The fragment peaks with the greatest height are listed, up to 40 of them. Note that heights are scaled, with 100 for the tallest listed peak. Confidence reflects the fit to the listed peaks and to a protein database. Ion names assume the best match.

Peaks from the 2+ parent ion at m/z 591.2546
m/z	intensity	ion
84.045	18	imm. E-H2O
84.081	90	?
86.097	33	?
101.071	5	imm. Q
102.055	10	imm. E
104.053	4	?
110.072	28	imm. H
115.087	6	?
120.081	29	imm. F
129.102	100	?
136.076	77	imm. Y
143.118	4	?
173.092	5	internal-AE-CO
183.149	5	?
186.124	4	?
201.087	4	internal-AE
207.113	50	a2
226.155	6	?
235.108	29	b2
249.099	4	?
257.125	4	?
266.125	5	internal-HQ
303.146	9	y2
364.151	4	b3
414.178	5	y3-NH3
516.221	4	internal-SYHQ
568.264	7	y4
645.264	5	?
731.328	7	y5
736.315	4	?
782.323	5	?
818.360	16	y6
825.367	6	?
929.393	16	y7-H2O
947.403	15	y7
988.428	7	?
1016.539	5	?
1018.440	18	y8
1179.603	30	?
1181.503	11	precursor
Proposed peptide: YAESYHQHF (99%)
Formula: C55H68N14O16 | Monoisotopic mass: 1180.4938 Da | Explained intensity: 54% | Bond coverage: 6 of 8 | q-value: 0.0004

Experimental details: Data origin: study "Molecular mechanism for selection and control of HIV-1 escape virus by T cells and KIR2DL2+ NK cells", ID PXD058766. Species in the dataset: Homo sapiens and Human immunodeficiency virus 1. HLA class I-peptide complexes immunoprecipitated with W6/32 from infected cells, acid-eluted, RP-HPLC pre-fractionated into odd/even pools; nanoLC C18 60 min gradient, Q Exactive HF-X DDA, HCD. Sample details: strain: CD4.221-C*12:02; material: B lymphoblastoid cells; treatment: HIV-1 NL4-3 PolV472A infection; genotype: virus Pol V472A mutant; time: 3 days post infection; extract: HLA class I peptides (W6/32 immunoprecipitation); fraction: even fraction pool. These are peptides measured without any protease digest.